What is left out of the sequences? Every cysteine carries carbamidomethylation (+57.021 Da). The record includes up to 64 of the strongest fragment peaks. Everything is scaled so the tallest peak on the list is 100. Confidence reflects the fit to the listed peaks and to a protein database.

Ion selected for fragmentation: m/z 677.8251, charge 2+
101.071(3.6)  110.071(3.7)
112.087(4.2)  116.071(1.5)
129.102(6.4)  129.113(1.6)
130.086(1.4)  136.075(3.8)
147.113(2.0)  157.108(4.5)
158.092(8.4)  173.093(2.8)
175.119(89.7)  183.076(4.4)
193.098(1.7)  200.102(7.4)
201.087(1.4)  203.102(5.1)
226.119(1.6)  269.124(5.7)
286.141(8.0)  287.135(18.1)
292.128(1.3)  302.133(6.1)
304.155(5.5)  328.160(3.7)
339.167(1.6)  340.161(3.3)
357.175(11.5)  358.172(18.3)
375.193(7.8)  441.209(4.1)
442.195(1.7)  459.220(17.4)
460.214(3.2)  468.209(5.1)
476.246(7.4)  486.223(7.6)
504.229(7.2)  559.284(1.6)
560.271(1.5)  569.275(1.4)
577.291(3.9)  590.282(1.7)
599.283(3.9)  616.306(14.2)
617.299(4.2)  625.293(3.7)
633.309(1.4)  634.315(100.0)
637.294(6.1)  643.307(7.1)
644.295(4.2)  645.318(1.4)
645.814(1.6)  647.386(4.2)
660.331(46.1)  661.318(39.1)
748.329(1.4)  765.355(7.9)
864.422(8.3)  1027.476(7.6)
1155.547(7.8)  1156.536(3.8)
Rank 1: AQQYVQGEFER
Match confidence: confident
Formula: C59H87N17O20 | Share of listed intensity explained: 33% | Bond coverage: 6 of 10 | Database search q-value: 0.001 | Source protein: Protein FAM136A (100118377, A0A7M7G378) | Neutral mass: 1353.636 Da | Residues whose order the peaks leave open: A1-Q2, G7-E10
Ion assignments: imm. Q = 101.07, imm. R-NH3 = 112.09, imm. R = 129.11, imm. Y = 136.08, y(1)-H2O = 157.11, y(1)-NH3 = 158.09, y(1) = 175.12, b(2)-NH3 = 183.08, b(2) = 200.10, y(2)-NH3 = 287.14, b(3) = 328.16, y(9)-H2O 2+ = 569.28, b(5) = 590.28, y(10)-H2O 2+ = 633.31, y(5) = 637.29, y(6)-NH3 = 748.33, y(6) = 765.36, y(7) = 864.42, y(8) = 1027.48, y(9) = 1155.55

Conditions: The analysed material came from Nasonia vitripennis. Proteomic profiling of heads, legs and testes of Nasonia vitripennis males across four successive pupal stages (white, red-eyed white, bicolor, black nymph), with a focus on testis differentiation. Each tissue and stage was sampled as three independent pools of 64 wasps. Proteins were cut into peptides with trypsin. Acquisition instrument: Q Exactive HF.